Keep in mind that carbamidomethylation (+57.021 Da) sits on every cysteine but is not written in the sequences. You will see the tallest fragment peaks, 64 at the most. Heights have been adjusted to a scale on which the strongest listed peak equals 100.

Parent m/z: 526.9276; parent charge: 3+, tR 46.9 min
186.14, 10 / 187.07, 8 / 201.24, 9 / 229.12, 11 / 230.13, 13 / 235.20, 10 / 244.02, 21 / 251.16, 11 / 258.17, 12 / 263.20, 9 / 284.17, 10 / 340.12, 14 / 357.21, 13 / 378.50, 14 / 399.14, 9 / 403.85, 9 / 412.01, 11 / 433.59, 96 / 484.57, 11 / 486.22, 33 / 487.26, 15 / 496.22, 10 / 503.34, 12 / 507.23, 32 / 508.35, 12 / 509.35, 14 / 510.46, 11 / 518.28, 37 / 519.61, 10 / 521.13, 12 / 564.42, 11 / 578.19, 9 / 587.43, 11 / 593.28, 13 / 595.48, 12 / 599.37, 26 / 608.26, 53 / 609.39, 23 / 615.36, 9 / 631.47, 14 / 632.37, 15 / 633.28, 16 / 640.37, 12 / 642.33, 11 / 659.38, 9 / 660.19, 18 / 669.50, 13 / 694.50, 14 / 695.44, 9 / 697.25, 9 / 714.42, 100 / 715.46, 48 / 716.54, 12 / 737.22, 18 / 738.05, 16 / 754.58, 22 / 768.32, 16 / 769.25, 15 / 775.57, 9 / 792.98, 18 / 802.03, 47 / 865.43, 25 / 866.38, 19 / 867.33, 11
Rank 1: RSLELDPCTGFQR
Probability: 0.99
Modified residues: only the fixed ones
Elemental formula: C66H107N21O22S
Precursor error: -0.7 ppm
Explained intensity: 43%
Cleavages seen: 7 of 12
Protein match: Poly(A)-specific ribonuclease PARN (Parn, Q8VDG3)
Residues: 191-203
Organism: Mus musculus
Neutral mass: 1577.761 Da
Residues the ladder does not order: R1-S2, E4-L5, G10-R13
Ion assignments:
507.23  y4
608.26  y5
768.32  y6
865.43  y7
433.59  y7++
244.02  b2
357.21  b3
599.37  b5
714.42  b6
340.12  b3-NH3
486.22  b4 or b8++
508.35  y4 isotope
609.39  y5 isotope
715.46  b6 isotope

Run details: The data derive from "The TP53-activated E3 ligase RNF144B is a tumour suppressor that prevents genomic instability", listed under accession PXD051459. Derived from Mus musculus. Conditions of this sample: material: oncogene-expressing (E1A, HRas G12V) mouse embryonic fibroblasts; genotype: control shRNA (Renilla); medium: DMEM with 10% FBS. Protease for the digest: trypsin. Run on Orbitrap Eclipse, fragmented with HCD. MS2 resolution: low (0.5 m/z tolerance).